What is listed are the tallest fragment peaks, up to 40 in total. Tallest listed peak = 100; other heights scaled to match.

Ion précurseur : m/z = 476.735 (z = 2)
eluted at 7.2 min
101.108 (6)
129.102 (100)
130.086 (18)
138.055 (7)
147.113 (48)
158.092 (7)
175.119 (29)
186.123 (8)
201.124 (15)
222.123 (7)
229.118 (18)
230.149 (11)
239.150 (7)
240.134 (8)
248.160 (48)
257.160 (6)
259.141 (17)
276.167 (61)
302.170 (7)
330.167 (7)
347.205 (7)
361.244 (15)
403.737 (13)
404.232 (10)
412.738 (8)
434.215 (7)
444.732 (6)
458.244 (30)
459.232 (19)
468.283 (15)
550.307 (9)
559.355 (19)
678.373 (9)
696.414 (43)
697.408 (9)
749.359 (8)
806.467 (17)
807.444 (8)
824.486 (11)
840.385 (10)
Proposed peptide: KDM[+15.9949]GQVMK
Estimated probability: 40%
Could also be: KDMGQVM[+15.9949]K (20%)
Precursor neutral mass: 951.455 Da
Peak annotations (top candidate):
a1	101.108
y1-18	129.102
y1-17	130.086
y1	147.113
precursor-64^2+	444.732

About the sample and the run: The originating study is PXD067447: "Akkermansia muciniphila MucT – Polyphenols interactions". Taxonomy: Akkermansia muciniphila ATCC BAA-835. Enzyme used for proteolysis: trypsin. The peptide ions were fragmented by HCD; the mass spectrometer was Orbitrap Exploris 480.